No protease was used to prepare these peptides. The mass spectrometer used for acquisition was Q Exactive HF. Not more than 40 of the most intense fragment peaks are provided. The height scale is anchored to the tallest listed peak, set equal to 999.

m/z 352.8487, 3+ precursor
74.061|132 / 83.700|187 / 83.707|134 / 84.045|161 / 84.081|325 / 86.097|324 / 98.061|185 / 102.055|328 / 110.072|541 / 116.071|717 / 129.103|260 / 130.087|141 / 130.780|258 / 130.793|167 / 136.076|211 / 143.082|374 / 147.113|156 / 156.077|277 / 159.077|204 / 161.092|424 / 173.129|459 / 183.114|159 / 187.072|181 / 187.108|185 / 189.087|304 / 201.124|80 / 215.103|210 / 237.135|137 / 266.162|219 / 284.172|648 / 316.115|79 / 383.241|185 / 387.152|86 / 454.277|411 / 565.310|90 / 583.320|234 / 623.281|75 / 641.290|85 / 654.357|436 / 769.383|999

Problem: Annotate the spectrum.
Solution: 74.061 y1++ | 84.045 immonium E-H2O | 84.081 immonium K-NH3 | 102.055 immonium E | 110.072 immonium H | 129.103 y1-H2O | 130.087 y1-NH3 | 147.113 y1 | 159.077 int(DA-CO) | 161.092 a2 | 173.129 int(TV-CO) | 183.114 int(TV-H2O) | 187.072 int(DA) | 187.108 int(VD-CO) | 189.087 b2 | 201.124 int(TV) | 215.103 int(VD) | 237.135 int(VH) | 266.162 y2-H2O | 284.172 y2 | 316.115 int(DAE) | 383.241 y3 | 387.152 int(DAEA) | 454.277 y4 | 565.310 y5-H2O | 583.320 y5 | 654.357 y6 | 769.383 y7

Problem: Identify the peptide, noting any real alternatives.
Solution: STVDAEAVHK (99%)

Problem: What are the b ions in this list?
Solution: b2.